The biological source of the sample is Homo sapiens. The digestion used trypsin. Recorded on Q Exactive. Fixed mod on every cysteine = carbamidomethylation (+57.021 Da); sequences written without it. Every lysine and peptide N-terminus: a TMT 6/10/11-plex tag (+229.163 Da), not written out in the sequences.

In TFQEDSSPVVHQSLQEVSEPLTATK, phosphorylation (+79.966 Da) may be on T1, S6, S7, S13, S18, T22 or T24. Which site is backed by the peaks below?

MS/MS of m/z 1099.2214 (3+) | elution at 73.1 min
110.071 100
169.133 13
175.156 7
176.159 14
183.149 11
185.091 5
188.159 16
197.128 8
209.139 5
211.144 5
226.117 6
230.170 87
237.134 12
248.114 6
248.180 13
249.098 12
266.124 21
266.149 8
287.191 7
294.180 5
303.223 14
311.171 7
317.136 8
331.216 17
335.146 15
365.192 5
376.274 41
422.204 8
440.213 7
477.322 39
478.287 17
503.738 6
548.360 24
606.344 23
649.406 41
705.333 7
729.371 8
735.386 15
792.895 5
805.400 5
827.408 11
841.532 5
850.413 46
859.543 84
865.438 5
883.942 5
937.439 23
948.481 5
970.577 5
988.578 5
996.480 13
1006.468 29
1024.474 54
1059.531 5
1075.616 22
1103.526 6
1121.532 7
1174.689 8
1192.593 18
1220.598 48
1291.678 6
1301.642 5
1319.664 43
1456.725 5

The location is S13: TFQEDSSPVVHQS[Phospho]LQEVSEPLTATK. The observation of y8 at 1075.616 and y9 at 1174.689 is consistent with S13 and inconsistent with S18. S13 fits b7 at 1024.474, b9 at 1220.598 and b10 at 1319.664; the alternative, S7, fails to. A fit to b7 at 1024.474, b9 at 1220.598 and b10 at 1319.664 is obtained with S13 and not with S6.

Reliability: 99%
Peak annotations:
  376.274 y1
  477.322 y2
  548.360 y3
  649.406 y4
  859.543 y6
  988.578 y7
  1075.616 y8
  1174.689 y9
  331.216 b1
  478.287 b2
  606.344 b3
  735.386 b4
  850.413 b5
  937.439 b6
  1024.474 b7
  1121.532 b8
  1220.598 b9
  1319.664 b10
  1456.725 b11
  792.895 b12^2
  841.532 y6-18
  970.577 y7-18
  1006.468 b7-18
  1103.526 b8-18
  827.408 b13-98^2
  883.942 b14-98^2
  303.223 a1
  996.480 a7
  1291.678 a10
  169.133 internal PV-28
  183.149 internal PL-28
  185.091 internal SP
  197.128 internal PV
  209.139 internal VH-28
  211.144 internal PL
  237.134 internal VH
  266.124 internal HQ
  365.192 internal VHQ
  110.071 immonium H
  230.170 whole tag